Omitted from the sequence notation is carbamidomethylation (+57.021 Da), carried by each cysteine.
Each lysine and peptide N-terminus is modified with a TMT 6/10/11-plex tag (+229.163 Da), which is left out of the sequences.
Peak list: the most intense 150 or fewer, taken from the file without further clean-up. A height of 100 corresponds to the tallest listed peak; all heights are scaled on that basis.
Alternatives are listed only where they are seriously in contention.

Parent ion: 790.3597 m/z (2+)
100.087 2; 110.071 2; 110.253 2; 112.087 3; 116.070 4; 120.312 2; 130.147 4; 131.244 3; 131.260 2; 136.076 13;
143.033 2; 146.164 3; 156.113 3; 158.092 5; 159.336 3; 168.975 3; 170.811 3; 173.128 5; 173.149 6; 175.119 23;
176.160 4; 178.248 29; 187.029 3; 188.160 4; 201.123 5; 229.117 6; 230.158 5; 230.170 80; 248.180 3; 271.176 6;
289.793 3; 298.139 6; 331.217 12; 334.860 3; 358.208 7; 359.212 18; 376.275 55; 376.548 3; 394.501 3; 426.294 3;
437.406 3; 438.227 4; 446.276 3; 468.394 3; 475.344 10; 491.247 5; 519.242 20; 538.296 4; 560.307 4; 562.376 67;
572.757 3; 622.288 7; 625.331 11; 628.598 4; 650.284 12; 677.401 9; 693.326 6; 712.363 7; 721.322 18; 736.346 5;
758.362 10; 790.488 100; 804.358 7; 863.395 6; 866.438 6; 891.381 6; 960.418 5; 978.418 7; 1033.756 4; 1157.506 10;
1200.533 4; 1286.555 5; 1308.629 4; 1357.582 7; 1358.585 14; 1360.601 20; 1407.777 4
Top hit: ECMAM[Oxidation]SSYSLR
Assignment confidence: almost certain
Modified residues: oxidation on M5; Formula: C61[13C]4H107N16[15N]O22S3; Cleavages seen: 8 of 10; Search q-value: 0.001; Taxon: Homo sapiens
Fragment ions: [(175.119, "y(1) +R"), (538.296, "y(4) +YSL"), (625.331, "y(5) +S"), (712.363, "y(6) +S"), (359.212, "b(1) +E"), (519.242, "b(2) +C"), (650.284, "b(3) +M"), (721.322, "b(4) +A"), (158.092, "y(1)-NH3"), (271.176, "y(2)-NH3"), (358.208, "y(3)-NH3"), (866.438, "y(8)-CH4SO"), (1157.506, "y(10)-CH4SO"), (804.358, "b(5)-CH4SO"), (978.418, "b(7)-CH4SO"), (331.217, "a(1)"), (491.247, "a(2)"), (622.288, "a(3)"), (693.326, "a(4)"), (758.362, "precursor-CH4SO²⁺"), (112.087, "immonium R-NH3"), (136.076, "immonium Y"), (230.170, "cleaved tag"), (130.147, "tag reporter")]

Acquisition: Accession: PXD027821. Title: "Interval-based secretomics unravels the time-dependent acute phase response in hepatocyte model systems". The sample comes from Homo sapiens. Experimental condition: material: secretome (cell culture supernatant). Digest: trypsin. Instrument: Q Exactive.